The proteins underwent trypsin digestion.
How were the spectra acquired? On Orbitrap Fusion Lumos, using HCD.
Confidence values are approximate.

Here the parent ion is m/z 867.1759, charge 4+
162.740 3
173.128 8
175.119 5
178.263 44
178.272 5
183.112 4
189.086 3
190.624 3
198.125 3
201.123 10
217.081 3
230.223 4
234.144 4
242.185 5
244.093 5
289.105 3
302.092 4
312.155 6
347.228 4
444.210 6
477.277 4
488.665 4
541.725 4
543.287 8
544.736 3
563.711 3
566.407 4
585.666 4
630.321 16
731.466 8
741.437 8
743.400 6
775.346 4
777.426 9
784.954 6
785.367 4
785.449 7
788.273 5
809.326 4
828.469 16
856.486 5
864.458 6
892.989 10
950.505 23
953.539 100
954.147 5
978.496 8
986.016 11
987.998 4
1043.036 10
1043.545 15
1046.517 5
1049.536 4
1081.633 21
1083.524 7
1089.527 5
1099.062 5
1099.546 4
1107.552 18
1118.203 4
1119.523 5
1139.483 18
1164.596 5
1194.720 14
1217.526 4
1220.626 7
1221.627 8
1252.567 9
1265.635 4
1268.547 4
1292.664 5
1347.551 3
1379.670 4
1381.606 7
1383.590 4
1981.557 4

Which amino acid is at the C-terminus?
Arginine (R).

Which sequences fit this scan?
1) ISENYSDKSDIENADESSSSILKPLISPAAER (prob. 99%)

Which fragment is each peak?
173.128 → a2
175.119 → y1
183.112 → b2-H2O
189.086 → int SE-CO
201.123 → b2
217.081 → int SE
242.185 → int LK
244.093 → int EN
312.155 → b3-H2O
444.210 → b4
477.277 → y9²⁺
543.287 → y5
630.321 → y6
741.437 → y14²⁺
743.400 → y7
784.954 → y15²⁺
785.449 → y15²⁺ M+1
809.326 → b7
828.469 → y16²⁺
856.486 → y8
892.989 → y17²⁺
950.505 → y18²⁺
953.539 → y9
986.016 → y19²⁺
1043.036 → y20²⁺
1043.545 → y20²⁺ M+1
1081.633 → y10
1099.062 → y21-NH3²⁺
1107.552 → y21²⁺
1118.203 → y31³⁺
1139.483 → b10
1194.720 → y11
1221.627 → y23²⁺
1252.567 → b11
1381.606 → b12

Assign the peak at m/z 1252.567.
The signal at m/z 1252.567 corresponds to b11, namely the first 11 residues (ISENYSDKSDI), charge 1+.

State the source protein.
Anion exchange protein (SLC4A4, A0A8I5NF08, Papio anubis), residues 60 to 91.